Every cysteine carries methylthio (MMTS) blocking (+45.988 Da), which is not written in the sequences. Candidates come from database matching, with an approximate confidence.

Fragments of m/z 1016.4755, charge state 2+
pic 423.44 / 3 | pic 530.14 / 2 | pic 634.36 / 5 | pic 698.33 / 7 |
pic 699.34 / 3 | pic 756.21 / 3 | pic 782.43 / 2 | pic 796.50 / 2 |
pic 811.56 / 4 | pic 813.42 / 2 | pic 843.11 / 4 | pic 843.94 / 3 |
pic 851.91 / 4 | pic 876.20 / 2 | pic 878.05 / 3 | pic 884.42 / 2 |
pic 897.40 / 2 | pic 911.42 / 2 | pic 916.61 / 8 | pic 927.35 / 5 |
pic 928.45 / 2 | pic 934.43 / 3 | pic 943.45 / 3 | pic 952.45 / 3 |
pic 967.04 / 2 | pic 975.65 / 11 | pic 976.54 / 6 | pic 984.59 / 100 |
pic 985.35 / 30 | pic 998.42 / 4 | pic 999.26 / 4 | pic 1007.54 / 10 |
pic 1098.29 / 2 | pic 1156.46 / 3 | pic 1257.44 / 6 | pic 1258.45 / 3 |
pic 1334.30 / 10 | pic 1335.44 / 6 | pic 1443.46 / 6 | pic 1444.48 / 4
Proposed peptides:
1) SLEQMGETTKNDM[+15.9949]GAYIK	99%
Chemical formula: C84H138N22O32S2; Explained intensity: 28%; Cleavages seen: 8 of 17; Protein: SP14.73 (BEMITA_LOCUS4803, A0A7S5LK75); Organism: Bemisia tabaci; Order not shown by the fragments: S1-L2, Q4-M5, G6-E7, T9-K10, M13-K18
Peak assignments:
pic 423.44 / 3 ? | pic 530.14 / 2 ? | pic 634.36 / 5 ? | pic 698.33 / 7 y6 |
pic 699.34 / 3 y6 M+1 | pic 756.21 / 3 ? | pic 782.43 / 2 ? | pic 796.50 / 2 ? |
pic 811.56 / 4 ? | pic 813.42 / 2 y7 | pic 843.11 / 4 ? | pic 843.94 / 3 ? |
pic 851.91 / 4 y15++ | pic 876.20 / 2 b8 | pic 878.05 / 3 ? | pic 884.42 / 2 ? |
pic 897.40 / 2 ? | pic 911.42 / 2 ? | pic 916.61 / 8 y16++ | pic 927.35 / 5 y8 |
pic 928.45 / 2 y8 M+1 | pic 934.43 / 3 ? | pic 943.45 / 3 ? | pic 952.45 / 3 ? |
pic 967.04 / 2 ? | pic 975.65 / 11 ? | pic 976.54 / 6 ? | pic 984.59 / 100 ? |
pic 985.35 / 30 ? | pic 998.42 / 4 ? | pic 999.26 / 4 ? | pic 1007.54 / 10 precursor-H2O++ |
pic 1098.29 / 2 ? | pic 1156.46 / 3 y10 | pic 1257.44 / 6 y11 | pic 1258.45 / 3 y11 M+1 |
pic 1334.30 / 10 b12 | pic 1335.44 / 6 b12 M+1 | pic 1443.46 / 6 y13 | pic 1444.48 / 4 y13 M+1

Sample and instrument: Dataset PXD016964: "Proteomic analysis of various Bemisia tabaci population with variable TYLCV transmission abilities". The sample was prepared from Bemisia tabaci. The sample: material: whole adult insects; medium: cotton seedlings. Proteins were digested with trypsin. Instrument of acquisition: LTQ Orbitrap Velos. The fragment scans are low resolution (about ±0.5 m/z).